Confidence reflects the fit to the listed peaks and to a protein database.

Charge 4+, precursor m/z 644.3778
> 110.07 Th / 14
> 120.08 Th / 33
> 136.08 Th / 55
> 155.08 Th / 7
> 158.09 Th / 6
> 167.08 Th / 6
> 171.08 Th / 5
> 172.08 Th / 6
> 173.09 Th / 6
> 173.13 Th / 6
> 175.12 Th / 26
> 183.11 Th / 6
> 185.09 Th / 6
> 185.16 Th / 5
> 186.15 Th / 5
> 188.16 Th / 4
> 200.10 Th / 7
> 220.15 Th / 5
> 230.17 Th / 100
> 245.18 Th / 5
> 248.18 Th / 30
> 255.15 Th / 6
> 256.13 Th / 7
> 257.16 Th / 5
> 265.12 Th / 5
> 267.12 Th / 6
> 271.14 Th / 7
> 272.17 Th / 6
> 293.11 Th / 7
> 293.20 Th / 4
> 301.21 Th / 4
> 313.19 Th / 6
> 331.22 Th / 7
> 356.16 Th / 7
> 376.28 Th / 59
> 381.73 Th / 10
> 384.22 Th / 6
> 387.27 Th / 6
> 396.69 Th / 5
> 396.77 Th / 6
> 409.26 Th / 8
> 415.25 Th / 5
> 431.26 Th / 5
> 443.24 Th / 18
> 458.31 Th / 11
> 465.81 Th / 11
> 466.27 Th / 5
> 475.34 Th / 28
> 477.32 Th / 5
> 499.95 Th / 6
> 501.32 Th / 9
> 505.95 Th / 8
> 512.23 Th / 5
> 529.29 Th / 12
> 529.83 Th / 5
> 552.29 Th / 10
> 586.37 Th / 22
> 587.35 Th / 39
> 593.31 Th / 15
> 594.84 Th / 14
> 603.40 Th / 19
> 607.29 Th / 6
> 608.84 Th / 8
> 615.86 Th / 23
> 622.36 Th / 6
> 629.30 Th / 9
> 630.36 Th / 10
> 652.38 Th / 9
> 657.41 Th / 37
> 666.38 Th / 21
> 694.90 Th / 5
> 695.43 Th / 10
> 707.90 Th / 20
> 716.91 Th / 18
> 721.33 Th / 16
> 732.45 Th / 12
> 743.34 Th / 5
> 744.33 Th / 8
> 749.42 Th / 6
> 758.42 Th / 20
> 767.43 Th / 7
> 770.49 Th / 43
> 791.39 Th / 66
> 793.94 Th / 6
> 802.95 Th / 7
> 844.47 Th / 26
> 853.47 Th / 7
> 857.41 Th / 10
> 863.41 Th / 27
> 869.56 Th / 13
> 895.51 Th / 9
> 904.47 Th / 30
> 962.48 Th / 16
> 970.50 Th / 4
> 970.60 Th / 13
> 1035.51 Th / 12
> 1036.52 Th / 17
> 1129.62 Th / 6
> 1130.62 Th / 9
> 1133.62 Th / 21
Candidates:
1. [TMT6plex]-TK[TMT6plex]EIAGDGTTTATVLAQAIVR | very high
Mods: a TMT 6/10/11-plex tag on the N-terminus and a TMT 6/10/11-plex tag on K2 | Elemental formula: C106[13C]8H198N28[15N]2O36 | Monoisotopic mass: 2573.4794 Da | Precursor error: +1.0 ppm | Bonds covered: 18 of 20 | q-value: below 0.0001 | Species: Synechococcus sp. | Observed mass: 2573.482 Da
Explained peaks:
mz,ion
230.17,tag ion
770.49,y7
587.35,b7++
657.41,y6
844.47,b13-H2O++
175.12,y1
615.86,b8++
586.37,y5
666.38,b9++
707.90,b10-H2O++
758.42,b11-H2O++
716.91,b10++
869.56,y8
970.60,y9
458.31,y4
465.81,b4++
501.32,b5++
409.26,b3++
767.43,b11++
331.22,b1
802.95,b12++
853.47,b13++
271.14,internal AQA
384.22,internal LAQA
387.27,y3
313.19,internal LAQ
793.94,b12-H2O++
158.09,y1-NH3
529.83,b6++
257.16,y2-NH3
Looks chimeric with: [TMT6plex]-ANNFDLMYEQVK[TMT6plex], 3+, precursor 644.01. Ions: y1 376.28, b2 415.25, y2 475.34, b3 529.29, y3 603.40, y4 732.45, b5 791.39, y5 895.51, b6 904.47, b7 1035.51

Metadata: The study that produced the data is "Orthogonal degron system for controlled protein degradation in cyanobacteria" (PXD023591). The biological material was derived from Synechococcus elongatus PCC 7942 = FACHB-805. Recorded for this sample: strain: PCC 7942; method: TMT labelling, nanoLC-MS/MS Q Exactive HF-X, HCD DDA; mixed conditions: uninduced, 2 h induced, 4 h induced degron system (3 replicates each). Enzyme used for proteolysis: trypsin.